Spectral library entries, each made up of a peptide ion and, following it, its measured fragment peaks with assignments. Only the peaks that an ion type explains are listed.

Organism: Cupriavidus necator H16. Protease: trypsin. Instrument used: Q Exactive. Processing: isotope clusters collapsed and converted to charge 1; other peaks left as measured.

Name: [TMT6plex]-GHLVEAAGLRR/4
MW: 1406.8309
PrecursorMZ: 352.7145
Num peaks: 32
102.0560 9 imm. E
110.0723 38 imm. H
112.0880 12 imm. R-NH3
158.0935 5 y1-NH3
173.0931 11 internal EA-CO
175.1201 51 y1
201.0883 5 internal EA
201.1245 15 internal VE-CO
212.6303 21 b2++
229.1197 12 internal VE
230.1716 29 intact tag
259.1982 8 a1
286.6867 7 y5++
287.1932 35 b1
314.1949 5 y2-NH3
396.2573 45 a2
424.2526 100 b2
444.3045 19 y3
484.3012 21 y4-NH3
501.3278 8 y4
509.3423 10 a3
537.3379 19 b3
555.3385 20 y5-NH3
572.3646 5 y5
626.3757 14 y6-NH3
643.4032 41 y6
754.4357 18 y7-H2O
755.4177 8 y7-NH3
765.4515 5 b5
772.4462 62 y7
871.5151 51 y8
984.5993 10 y9
Assignment confidence: 99%

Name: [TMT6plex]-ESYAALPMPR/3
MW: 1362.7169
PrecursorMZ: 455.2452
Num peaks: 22
102.0562 9 imm. E
112.0880 8 imm. R-NH3
136.0766 29 imm. Y
158.0935 11 y1-NH3
175.1202 37 y1
201.1069 16 internal PM-CO
229.1022 6 internal PM
230.1718 71 intact tag
255.1468 39 y2-NH3
272.1737 29 y2
331.2211 4 a1
359.2148 13 b1
403.2154 13 y3
500.2674 100 y4
581.3160 15 a3
609.3107 41 b3
613.3510 5 y5
652.3535 11 a4
680.3480 70 b4
684.3895 5 y6
723.3884 9 a5
751.3865 43 b5
Assignment confidence: 99%

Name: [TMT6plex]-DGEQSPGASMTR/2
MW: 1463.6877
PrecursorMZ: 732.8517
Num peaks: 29
104.0537 2 imm. M
112.0880 3 imm. R-NH3
158.0934 4 y1-NH3
175.1199 16 y1
226.1196 3 internal PGA
230.1714 21 intact tag
259.1415 4 y2-NH3
295.1411 3 internal QSP-H2O
313.1526 2 internal QSP
345.1988 7 b1
390.1820 2 y3-NH3
402.2215 1 b2
503.2682 3 a3
531.2635 7 b3
631.3288 2 a4
659.3208 9 b4
702.3269 3 y7-NH3
718.3586 3 a5
719.3545 8 y7
728.3433 2 b5-H2O
746.3538 14 b5
806.3860 3 y8
900.4288 3 b7
934.4413 5 y9
971.4621 3 b8
1058.4983 3 b9
1063.4857 1 y10
1120.5081 12 y11
1464.7003 100 precursor
Assignment confidence: 99%

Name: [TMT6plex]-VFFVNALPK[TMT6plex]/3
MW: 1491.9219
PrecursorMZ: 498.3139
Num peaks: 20
120.0817 20 imm. F
158.0938 4 internal NA-CO
186.0886 2 internal NA
214.1199 5 internal VN
230.1716 36 intact tag
237.1693 12 y2++
301.2459 5 a1
329.2405 10 b1
376.2778 39 y1
473.3310 100 y2
476.3092 24 b2
586.4140 2 y3
595.3816 7 a3
623.3777 58 b3
694.4513 4 a4
722.4462 31 b4
808.4926 3 a5
836.4905 34 b5
879.5289 4 a6
907.5260 17 b6
Assignment confidence: 99%

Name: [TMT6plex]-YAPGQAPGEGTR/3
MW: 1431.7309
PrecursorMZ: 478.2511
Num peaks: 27
101.0719 18 imm. Q
112.0878 10 imm. R-NH3
136.0763 8 imm. Y
141.1030 5 internal AP-CO
155.0822 19 internal PG
158.0931 17 y1-NH3
169.0978 5 internal AP
172.1089 14 internal QA-CO
175.1199 61 y1
200.1039 22 internal QA
230.1713 58 intact tag
283.1418 10 internal PGQ
284.1256 7 internal PGE
333.1892 16 y3
365.2403 7 a1
393.2348 28 b1
436.2777 10 a2
462.2321 6 y4
464.2724 100 b2
519.2538 37 y5
561.3259 13 b3
599.2783 5 y6-NH3
616.3066 100 y6
618.3469 38 b4
687.3428 11 y7
718.4110 13 a5
746.4048 25 b5
Assignment confidence: 99%

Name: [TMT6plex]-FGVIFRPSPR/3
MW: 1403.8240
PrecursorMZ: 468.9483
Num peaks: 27
112.0880 8 imm. R-NH3
120.0818 31 imm. F
158.0935 3 y1-NH3
175.1201 12 y1
228.6332 2 y4++
230.1717 18 intact tag
255.1469 9 y2-NH3
272.1732 4 y2
359.2057 3 y3
377.2408 3 b1
434.2626 16 b2
438.2483 2 y4-H2O
439.2307 3 y4-NH3
456.2589 27 y4
505.3363 9 a3
533.3310 30 b3
595.3338 7 y5-NH3
646.4150 13 b4
742.4019 14 y6-NH3
855.4861 6 y7-NH3
921.5931 3 a6
949.5868 7 b6
1011.5764 7 y9-NH3
1028.6042 7 y9
1105.6785 8 a8
1133.6719 8 b8
1404.8385 100 precursor
Assignment confidence: 99%